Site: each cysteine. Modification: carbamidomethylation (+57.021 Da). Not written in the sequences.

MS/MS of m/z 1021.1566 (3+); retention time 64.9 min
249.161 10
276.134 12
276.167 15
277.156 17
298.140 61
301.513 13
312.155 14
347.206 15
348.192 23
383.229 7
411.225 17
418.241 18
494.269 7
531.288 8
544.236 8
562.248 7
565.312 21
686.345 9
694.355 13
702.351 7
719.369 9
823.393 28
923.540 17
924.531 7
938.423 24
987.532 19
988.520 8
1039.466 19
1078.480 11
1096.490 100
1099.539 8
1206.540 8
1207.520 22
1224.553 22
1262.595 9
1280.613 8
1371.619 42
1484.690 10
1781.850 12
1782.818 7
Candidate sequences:
- IYALGSNPVDSYPAEIFQGTDEEFAATR [99%]
Calculated mass: 3060.4353 Da | Matched intensity: 84% | Observed mass: 3060.448 Da | Order not fixed by the main ion series: I1-Y2, L4-N7, P8-Y12, P13-E15, T27-R28
Peak annotations: a2 at 249.161, internal FQ at 276.134, y2 at 276.167, b2 at 277.156, internal PAE at 298.140, internal PVD at 312.155, y3 at 347.206, b3 at 348.192, internal PAEI at 411.225, y4 at 418.241, internal PVDSY at 562.248, y5 at 565.312, y6 at 694.355, b7-NH3 at 702.351, b7 at 719.369, y7 at 823.393, y8 at 938.423, y9 at 1039.466, y10-H2O at 1078.480, y10 at 1096.490, b11-H2O at 1099.539, y11-H2O at 1206.540, y11-NH3 at 1207.520, y11 at 1224.553, b12-H2O at 1262.595, b12 at 1280.613, y12 at 1371.619, y13 at 1484.690, y16 at 1781.850

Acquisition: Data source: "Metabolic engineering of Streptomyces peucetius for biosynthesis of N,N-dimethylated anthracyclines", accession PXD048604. organism=Streptomyces peucetius subsp. caesius. Proteolysis: trypsin. Mass spectrometer Q Exactive HF, fragmentation HCD.